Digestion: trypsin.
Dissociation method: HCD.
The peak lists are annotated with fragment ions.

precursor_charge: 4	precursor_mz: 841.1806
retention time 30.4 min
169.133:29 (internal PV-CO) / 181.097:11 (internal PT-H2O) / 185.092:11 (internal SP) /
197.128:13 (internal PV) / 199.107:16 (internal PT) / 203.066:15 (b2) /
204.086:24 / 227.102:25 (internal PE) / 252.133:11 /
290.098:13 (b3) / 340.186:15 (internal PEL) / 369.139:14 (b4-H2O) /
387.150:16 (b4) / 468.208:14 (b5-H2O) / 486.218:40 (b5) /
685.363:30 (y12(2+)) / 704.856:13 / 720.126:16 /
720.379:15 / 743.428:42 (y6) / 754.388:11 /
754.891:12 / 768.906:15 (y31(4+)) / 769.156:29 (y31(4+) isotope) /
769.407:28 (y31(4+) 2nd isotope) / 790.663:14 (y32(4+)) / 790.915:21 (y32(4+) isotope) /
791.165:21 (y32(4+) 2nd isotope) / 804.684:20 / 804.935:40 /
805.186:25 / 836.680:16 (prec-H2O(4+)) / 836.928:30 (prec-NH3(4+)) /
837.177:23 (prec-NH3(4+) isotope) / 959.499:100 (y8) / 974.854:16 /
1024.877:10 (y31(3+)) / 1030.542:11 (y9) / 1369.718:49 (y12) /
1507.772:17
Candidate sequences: {"SDSPVPTAPTSGGPKPSTASAVPELATDPELEKK": "weak"}
Observed mass: 3360.693 Da